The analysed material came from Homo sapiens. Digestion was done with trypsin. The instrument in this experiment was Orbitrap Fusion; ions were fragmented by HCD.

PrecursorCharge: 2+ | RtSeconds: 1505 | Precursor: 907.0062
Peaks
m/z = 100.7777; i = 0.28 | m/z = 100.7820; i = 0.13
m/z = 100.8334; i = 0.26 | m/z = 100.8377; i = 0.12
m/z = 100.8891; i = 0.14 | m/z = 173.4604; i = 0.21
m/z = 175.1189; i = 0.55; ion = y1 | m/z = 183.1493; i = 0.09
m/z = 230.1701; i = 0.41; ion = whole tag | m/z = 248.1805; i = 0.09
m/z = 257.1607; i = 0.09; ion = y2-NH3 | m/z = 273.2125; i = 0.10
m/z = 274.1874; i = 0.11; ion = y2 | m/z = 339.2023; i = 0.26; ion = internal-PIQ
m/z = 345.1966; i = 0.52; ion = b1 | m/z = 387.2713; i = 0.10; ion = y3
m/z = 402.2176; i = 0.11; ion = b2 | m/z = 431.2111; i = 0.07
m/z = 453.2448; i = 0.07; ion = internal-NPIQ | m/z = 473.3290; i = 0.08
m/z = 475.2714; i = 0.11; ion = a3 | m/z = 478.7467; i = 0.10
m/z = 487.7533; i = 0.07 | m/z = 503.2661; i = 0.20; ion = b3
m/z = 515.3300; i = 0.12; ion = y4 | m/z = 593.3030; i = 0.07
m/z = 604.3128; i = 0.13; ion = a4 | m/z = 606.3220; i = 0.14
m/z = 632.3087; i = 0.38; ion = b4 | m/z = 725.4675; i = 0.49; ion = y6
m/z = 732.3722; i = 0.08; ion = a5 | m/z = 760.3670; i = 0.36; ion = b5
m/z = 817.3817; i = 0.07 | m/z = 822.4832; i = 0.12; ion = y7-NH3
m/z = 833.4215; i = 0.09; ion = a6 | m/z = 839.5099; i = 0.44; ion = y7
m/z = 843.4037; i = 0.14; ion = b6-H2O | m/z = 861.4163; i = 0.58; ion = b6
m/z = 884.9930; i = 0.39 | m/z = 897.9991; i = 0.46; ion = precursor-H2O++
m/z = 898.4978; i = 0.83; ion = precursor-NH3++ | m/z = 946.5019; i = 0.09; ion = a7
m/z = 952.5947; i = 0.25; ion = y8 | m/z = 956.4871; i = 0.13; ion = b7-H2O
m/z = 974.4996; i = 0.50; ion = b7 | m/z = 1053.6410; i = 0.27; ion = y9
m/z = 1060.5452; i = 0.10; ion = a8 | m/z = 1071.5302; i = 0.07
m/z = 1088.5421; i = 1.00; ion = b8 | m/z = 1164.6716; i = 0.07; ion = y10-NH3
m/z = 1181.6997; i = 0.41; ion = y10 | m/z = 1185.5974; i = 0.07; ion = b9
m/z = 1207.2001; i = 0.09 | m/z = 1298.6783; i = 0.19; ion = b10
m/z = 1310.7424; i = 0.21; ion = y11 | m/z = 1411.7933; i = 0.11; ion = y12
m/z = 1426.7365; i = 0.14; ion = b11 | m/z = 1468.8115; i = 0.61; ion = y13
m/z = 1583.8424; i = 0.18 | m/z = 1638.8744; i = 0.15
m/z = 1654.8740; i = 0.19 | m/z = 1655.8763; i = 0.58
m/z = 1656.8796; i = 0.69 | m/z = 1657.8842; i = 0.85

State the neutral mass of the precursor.
The calculation (m/z − 1.00728) × 2 returns 1811.998 Da.

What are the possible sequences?
#1 [TMT6plex]-DGTEQTINPIQIVR | firm, 99%